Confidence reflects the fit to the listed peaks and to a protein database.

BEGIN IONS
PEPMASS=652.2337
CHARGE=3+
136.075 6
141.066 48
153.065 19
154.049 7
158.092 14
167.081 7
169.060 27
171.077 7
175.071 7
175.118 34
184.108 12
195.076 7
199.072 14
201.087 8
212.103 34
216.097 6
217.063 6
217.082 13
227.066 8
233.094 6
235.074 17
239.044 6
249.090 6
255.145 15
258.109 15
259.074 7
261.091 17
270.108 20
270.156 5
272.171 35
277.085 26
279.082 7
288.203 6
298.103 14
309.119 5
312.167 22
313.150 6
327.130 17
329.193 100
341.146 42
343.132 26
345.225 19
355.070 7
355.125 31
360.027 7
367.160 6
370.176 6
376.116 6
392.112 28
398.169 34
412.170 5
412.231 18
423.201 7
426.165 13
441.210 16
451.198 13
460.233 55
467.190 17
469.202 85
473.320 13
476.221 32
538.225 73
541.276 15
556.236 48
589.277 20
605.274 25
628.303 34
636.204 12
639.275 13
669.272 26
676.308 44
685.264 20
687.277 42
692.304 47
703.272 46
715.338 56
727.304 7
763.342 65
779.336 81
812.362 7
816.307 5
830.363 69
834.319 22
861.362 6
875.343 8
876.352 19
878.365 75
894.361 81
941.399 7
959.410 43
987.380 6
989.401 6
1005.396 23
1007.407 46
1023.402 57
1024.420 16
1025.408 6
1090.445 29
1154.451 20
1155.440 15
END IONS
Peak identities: y1 175.118, y2 272.171, y3 329.193, y4 476.221, y5 605.274, y6 692.304, y7 779.336, y8 894.361, y9 1023.402, y10 1154.451, b2 239.044, y1-NH3 158.092, y2-NH3 255.145, y3-NH3 312.167, y4-CH4SO 412.231, y5-CH4SO 541.276, y6-CH4SO 628.303, y7-CH4SO 715.338, y8-CH4SO 830.363, y8-H2O 876.352, y9-CH4SO 959.410, y9-H2O 1005.396, y10-CH4SO 1090.445, b2-H3PO4 141.066, b3-H3PO4 212.103, b4-H3PO4 341.146, b5-H3PO4 398.169, b6-H3PO4 469.202, b7-H3PO4 556.236, b7-H2O 636.204, b8-H3PO4 703.272, b9-H3PO4 834.319, internal SS 175.071, internal SE-H2O 199.072, internal AE 201.087, internal GAS 216.097, internal SM[+15.9949]-H2O 217.063, internal SE 217.082, internal ME-CO 233.094, internal SM[+15.9949] 235.074, internal EM[+15.9949]-CO 249.090, internal AEG 258.109, internal EM[+15.9949]-H2O 259.074, internal ME 261.091, internal EM[+15.9949] 277.085, internal M[+15.9949]M 279.082, internal MED 376.116, y9 M+1 1024.420, y9 M+2 1025.408, y10 M+1 1155.440
Possible peptides:
* AS[+79.9663]AEGASM[+15.9949]MEDSSEM[+15.9949]GPR, tentative
* AS[+79.9663]AEGASMM[+15.9949]EDSSEM[+15.9949]GPR, doubtful
* AS[+79.9663]AEGASM[+15.9949]M[+15.9949]EDSSEMGPR, doubtful
The doubt is over which residue is modified.

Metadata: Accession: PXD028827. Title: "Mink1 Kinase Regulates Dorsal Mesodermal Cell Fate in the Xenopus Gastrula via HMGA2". The sample was obtained from Xenopus tropicalis. Recorded for this sample: material: whole embryo lysate, soluble fraction; genotype: mink1 crispant; treatment: Cas9 with mink1 sgRNA injection; time: stage 12. The mass spectrometer was LTQ Orbitrap Elite.